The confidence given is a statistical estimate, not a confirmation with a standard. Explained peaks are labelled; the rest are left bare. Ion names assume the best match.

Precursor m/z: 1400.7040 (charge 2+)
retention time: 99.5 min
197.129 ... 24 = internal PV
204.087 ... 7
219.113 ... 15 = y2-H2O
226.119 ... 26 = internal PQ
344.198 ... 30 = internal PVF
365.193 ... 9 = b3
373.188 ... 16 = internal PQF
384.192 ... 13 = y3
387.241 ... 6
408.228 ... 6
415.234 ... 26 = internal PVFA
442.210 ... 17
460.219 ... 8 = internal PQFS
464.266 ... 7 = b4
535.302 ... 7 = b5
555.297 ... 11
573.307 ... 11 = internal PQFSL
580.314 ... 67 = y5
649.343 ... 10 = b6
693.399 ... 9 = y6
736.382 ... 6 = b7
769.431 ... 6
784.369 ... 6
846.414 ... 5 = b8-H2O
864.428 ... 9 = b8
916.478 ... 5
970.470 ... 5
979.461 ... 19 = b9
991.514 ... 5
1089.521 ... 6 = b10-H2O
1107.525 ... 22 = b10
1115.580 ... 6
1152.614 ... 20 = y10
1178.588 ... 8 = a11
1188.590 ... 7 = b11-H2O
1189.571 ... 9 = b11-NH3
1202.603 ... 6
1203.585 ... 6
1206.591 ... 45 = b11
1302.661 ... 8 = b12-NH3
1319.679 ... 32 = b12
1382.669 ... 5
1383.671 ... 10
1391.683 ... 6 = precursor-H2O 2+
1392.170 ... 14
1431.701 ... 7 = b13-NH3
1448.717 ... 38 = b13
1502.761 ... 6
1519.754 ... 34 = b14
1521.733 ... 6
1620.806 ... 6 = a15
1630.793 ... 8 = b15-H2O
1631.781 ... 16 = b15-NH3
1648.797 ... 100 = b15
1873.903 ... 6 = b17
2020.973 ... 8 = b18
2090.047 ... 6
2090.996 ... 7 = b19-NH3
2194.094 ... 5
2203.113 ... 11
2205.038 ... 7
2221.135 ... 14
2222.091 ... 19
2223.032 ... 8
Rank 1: VHQVANSQDQVLEAEPQFSLPVFAF
Estimated probability: 0.99
Molecular formula: C128H190N32O39 | Calculated mass: 2799.3868 Da | Intensity explained: 78% | Bonds covered: 18 of 24 | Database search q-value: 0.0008 | Species: Homo sapiens | Neutral mass: 2799.393 Da | Termini: one end was not made by the enzyme | Order taken from the database: V1-Q3, P16-Q17, P21-V22, F23-F25

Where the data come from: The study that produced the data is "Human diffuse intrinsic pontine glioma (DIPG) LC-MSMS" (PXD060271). The sample was obtained from Homo sapiens. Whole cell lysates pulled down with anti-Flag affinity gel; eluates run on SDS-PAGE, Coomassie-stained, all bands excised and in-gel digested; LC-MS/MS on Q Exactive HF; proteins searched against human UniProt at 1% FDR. Sample conditions: material: cells; extract: anti-Flag immunoprecipitation. Digested with trypsin. MS instrument: Q Exactive HF | fragmentation: HCD.